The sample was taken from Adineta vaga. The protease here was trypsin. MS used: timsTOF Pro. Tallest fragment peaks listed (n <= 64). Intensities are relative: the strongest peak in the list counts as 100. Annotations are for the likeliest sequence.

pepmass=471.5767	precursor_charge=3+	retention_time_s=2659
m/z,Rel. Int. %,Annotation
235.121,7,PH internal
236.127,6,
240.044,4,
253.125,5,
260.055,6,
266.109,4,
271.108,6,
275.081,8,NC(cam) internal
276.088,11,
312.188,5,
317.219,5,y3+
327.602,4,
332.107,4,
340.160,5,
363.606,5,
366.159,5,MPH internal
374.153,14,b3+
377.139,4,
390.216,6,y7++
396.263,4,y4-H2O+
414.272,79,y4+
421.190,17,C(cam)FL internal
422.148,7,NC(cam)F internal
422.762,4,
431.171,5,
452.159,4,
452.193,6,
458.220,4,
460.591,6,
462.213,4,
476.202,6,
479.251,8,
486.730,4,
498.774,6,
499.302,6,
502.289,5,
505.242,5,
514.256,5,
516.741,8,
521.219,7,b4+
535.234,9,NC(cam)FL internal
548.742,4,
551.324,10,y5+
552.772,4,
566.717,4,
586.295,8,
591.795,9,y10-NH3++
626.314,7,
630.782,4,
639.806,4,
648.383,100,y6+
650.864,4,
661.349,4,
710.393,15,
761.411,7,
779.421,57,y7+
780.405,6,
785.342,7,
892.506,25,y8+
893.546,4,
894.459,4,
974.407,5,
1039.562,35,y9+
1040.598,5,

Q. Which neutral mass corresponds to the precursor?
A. Applying (m/z − 1.00728) × 3 yields 1411.708 Da.

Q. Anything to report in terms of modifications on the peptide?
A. Yes, namely carbamidomethylation on C3.

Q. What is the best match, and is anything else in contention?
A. VNC(cam)FLMPHPGLK
Estimated probability: 99%

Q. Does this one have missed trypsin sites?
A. The peptide contains none.